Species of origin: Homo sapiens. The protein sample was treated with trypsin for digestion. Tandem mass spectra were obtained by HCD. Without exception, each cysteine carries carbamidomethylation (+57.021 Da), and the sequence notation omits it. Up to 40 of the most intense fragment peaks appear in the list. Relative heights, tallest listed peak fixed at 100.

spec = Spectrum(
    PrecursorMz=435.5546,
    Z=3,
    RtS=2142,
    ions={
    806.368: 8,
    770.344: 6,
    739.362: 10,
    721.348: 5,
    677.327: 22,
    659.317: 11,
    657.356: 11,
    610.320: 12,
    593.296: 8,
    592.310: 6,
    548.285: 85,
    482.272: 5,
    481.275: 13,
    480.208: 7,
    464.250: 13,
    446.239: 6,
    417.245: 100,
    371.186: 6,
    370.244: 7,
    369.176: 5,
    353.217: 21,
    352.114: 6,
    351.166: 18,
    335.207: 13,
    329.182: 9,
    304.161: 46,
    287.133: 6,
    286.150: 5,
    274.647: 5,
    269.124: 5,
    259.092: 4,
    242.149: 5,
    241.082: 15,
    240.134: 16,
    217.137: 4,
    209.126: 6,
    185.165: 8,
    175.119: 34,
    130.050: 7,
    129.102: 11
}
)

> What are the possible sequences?
EKLQEEMLQ(+0.98)R
Confidence: 99%
Alternatives: none

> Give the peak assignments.
- y(1), 175.119
- y(3)++, 209.126
- b(2)-H2O, 240.134
- internal-EE-H2O, 241.082
- internal-LQ, 242.149
- internal-EE, 259.092
- y(4)++, 274.647
- y(2)-H2O, 286.150
- y(2)-NH3, 287.133
- y(2), 304.161
- b(3)-H2O, 353.217
- internal-KLQ, 370.244
- y(3), 417.245
- b(4)-H2O, 481.275
- y(4), 548.285
- b(5)-H2O, 610.320
- y(5)-H2O, 659.317
- y(5), 677.327
- b(6)-H2O, 739.362
- y(6), 806.368

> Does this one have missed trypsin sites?
The number of missed sites is 1: after K2.

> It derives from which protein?
Vimentin (VIM, P08670), residues 187 to 196.

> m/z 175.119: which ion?
The peak at m/z 175.119 is assigned to y(1), which represents the last residue (R), charge 1+.

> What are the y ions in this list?
y1, y2, y3, y4, y5 and y6.